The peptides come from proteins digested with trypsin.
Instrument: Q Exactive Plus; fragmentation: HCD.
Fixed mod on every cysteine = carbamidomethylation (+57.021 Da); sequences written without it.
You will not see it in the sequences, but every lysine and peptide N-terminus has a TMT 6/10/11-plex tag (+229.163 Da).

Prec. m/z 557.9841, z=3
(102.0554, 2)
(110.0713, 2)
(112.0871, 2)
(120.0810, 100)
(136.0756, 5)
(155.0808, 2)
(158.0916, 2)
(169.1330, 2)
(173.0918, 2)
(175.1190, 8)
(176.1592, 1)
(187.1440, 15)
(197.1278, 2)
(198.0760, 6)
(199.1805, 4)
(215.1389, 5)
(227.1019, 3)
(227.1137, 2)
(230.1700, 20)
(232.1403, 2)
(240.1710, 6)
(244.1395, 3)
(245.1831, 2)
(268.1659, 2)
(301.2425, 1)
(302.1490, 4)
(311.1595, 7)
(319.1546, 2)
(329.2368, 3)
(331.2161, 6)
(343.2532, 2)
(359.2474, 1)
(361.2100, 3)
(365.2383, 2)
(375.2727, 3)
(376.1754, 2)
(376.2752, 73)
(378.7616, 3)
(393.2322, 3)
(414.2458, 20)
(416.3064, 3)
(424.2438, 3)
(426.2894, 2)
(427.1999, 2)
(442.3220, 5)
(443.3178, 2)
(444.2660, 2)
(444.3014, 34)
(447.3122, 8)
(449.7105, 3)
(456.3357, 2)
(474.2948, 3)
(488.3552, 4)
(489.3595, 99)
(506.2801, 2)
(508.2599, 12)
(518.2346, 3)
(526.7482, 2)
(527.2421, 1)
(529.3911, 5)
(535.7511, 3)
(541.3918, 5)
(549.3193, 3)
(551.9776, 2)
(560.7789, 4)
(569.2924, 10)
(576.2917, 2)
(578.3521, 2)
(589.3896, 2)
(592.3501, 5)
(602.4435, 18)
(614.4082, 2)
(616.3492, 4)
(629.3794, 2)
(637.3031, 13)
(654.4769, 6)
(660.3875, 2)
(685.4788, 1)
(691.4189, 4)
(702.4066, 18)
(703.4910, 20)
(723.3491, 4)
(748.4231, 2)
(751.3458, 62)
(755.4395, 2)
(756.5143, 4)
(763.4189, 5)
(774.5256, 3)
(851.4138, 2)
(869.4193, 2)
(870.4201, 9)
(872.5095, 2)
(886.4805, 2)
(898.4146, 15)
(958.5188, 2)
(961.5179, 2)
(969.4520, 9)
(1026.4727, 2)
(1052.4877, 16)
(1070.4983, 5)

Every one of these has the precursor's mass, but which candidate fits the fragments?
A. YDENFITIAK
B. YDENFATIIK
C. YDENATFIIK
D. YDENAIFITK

B
Count the b and y ions that match: 8 for A, 13 for B, 9 for C and 5 for D.

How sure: 99%
Labelled peaks:
102.0554  imm. E
120.0810  imm. F
136.0756  imm. Y
155.0808  int AT-H2O
173.0918  int AT
187.1440  int TI-CO
197.1278  int TI-H2O
215.1389  int TI
230.1700  intact tag
245.1831  y2^2
359.2474  y1-NH3
365.2383  a1
376.2752  y1
378.7616  y5-H2O^2
393.2322  b1
489.3595  y2
508.2599  b2
551.9776  p-H2O^3
602.4435  y3
637.3031  b3
685.4788  y4-H2O
703.4910  y4
723.3491  a4
751.3458  b4
756.5143  y5-H2O
774.5256  y5
870.4201  a5
898.4146  b5
969.4520  b6
1052.4877  b7-H2O
1070.4983  b7